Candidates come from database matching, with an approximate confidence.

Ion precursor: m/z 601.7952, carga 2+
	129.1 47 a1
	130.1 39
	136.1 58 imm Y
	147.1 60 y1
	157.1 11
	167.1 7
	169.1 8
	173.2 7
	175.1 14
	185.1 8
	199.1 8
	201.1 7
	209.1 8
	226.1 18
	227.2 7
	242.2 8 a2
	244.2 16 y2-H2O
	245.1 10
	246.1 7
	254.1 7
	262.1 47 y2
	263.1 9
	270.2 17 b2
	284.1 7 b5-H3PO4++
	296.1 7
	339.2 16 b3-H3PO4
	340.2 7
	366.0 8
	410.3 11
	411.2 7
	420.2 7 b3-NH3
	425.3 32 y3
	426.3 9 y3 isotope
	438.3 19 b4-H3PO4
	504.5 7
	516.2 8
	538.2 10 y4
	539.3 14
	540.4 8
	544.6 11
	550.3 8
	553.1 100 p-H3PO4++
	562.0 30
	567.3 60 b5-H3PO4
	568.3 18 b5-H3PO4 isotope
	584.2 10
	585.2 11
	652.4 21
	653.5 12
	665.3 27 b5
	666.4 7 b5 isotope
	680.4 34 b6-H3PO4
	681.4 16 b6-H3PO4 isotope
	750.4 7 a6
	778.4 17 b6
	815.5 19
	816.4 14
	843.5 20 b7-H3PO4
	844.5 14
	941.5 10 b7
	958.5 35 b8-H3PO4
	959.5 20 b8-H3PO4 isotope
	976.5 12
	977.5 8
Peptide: RLS[Phospho]VEIYDK
Assignment confidence: secure, 99%
Not ruled out: none
Molecular formula: C50H84N13O19P | Calculated monoisotopic mass: 1201.5744 Da | Mass error: +1.2 ppm | Cleavages seen: 5 of 8 | Source protein: Potassium channel subfamily K member 2 (Kcnk2, P97438) | Organism: Mus musculus | Measured neutral mass: 1201.576 Da

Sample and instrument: Organism: Mus musculus. The mass spectrometer was Orbitrap Fusion Lumos. Low-resolution MS/MS; allow 0.5 m/z on fragment masses.